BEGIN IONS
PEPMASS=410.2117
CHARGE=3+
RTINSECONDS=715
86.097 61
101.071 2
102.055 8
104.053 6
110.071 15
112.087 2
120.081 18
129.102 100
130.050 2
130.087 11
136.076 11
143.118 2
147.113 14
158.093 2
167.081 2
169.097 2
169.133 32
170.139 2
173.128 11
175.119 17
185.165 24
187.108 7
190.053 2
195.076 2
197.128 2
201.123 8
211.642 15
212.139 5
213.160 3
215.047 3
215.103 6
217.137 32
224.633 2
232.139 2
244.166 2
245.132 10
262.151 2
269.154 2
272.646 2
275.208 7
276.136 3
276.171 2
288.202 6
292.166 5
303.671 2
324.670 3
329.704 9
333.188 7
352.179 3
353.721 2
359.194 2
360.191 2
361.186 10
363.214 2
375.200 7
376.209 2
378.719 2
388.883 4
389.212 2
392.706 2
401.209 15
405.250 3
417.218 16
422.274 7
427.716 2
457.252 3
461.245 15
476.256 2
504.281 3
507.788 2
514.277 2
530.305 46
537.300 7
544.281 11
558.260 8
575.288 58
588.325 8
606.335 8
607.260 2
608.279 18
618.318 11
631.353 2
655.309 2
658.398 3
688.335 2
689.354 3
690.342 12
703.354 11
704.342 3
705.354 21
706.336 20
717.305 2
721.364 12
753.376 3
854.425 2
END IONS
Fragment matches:
ion	m/z
y1	147.113
y2	275.208
y3	422.274
y3 2+	211.642
y4	537.300
y4 2+	269.154
y6	753.376
y7	854.425
y7 2+	427.716
b2	276.136
b3	375.200
b4	476.256
y1-H2O	129.102
y1-NH3	130.087
y3-NH3	405.250
y5-H2O 2+	324.670
b2-CH4SO	212.139
immonium E	102.055
immonium M	104.053
immonium F	120.081
Peptide: M(ox)KVTSEDFKK
Estimated confidence: 0.90
Chemical formula: C53H89N13O18S
Calculated monoisotopic mass: 1227.6169 Da
Error: -3.0 ppm
Protein's organism: Nasonia vitripennis
Observed mass: 1227.613 Da
Residues whose order the peaks leave open: M1-K2, S5-E6

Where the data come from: Sample organism: Nasonia vitripennis. Protease used: trypsin. The mass spectrometer used for acquisition was Q Exactive HF.